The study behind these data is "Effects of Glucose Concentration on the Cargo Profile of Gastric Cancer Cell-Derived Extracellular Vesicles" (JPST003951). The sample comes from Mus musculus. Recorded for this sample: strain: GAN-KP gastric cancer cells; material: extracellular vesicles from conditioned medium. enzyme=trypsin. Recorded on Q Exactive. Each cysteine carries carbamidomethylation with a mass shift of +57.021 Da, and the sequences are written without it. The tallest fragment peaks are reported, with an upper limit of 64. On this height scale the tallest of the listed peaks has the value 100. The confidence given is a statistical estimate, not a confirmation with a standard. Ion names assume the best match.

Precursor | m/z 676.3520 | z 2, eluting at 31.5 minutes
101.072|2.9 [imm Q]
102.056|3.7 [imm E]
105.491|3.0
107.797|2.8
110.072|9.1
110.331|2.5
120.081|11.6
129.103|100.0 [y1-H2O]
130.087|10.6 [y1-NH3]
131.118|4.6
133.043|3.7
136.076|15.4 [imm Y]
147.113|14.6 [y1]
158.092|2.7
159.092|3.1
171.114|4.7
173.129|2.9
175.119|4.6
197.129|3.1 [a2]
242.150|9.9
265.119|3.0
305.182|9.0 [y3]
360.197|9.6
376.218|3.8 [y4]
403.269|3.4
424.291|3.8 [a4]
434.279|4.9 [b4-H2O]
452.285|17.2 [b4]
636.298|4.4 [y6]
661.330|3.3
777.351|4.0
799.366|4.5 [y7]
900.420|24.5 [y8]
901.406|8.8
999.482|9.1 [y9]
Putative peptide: (-17.03)-QLKVTYMEASAK
Est. probability: 99%
PTMs: cyclisation to pyroglutamate on the N-terminus; Elemental formula: C60H98N14O19S; Theoretical neutral mass: 1350.6853 Da; Precursor error: +3.0 ppm; Share of listed intensity explained: 70%; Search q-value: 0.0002; Protein: Ras-related protein R-Ras2 (Rras2, P62071); Position in protein: 148-159; Protein's organism: Mus musculus; Neutral mass: 1350.689 Da; Order not fixed by the main ion series: Q1-K3, M7-E8, S10-A11